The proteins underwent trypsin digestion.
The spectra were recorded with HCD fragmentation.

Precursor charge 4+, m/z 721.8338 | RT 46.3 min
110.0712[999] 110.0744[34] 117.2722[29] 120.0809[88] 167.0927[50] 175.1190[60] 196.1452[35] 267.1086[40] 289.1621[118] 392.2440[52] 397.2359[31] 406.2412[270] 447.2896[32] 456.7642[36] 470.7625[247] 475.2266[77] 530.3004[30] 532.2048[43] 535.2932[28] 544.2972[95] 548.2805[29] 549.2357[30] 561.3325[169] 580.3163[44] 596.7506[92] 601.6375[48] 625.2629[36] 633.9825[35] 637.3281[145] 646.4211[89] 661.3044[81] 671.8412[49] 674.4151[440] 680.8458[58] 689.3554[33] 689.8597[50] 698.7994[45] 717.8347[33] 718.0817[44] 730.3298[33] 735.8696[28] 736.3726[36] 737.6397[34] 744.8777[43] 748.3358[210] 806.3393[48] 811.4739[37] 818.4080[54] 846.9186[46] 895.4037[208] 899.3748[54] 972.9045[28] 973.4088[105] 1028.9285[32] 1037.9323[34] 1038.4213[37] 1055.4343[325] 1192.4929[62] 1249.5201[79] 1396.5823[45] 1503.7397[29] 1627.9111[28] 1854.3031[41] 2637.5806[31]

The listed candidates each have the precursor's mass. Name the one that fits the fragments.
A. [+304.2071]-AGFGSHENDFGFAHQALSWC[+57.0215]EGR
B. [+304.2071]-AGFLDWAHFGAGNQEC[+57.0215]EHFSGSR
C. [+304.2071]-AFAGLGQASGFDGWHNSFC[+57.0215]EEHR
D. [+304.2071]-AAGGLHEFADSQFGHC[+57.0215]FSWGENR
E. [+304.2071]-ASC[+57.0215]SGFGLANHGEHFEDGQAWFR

Candidate D.

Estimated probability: 0.99
Labelled peaks:
- 110.0712: imm. H
- 120.0809: imm. F
- 175.1190: y1+
- 267.1086: HE internal
- 289.1621: y2+
- 397.2359: b6-H2O++
- 406.2412: b6++
- 447.2896: b2+
- 470.7625: b7++
- 475.2266: y4+
- 535.2932: b8-H2O++
- 544.2972: b8++
- 561.3325: b4+
- 596.7506: y9++
- 625.2629: y10++
- 637.3281: b10++
- 646.4211: a5+
- 661.3044: y5+
- 671.8412: b11-H2O++
- 674.4151: b5+
- 680.8458: b11++
- 698.7994: y11++
- 730.3298: y6-H2O+
- 735.8696: b12-H2O++
- 736.3726: b12-H2O++ 13C
- 737.6397: y18+++
- 744.8777: b12++
- 748.3358: y6+
- 806.3393: y13++
- 811.4739: b6+
- 818.4080: b13++
- 846.9186: b14++
- 895.4037: y7+
- 899.3748: y15++
- 972.9045: y16++
- 1055.4343: y8+
- 1192.4929: y9+
- 1249.5201: y10+
- 1396.5823: y11+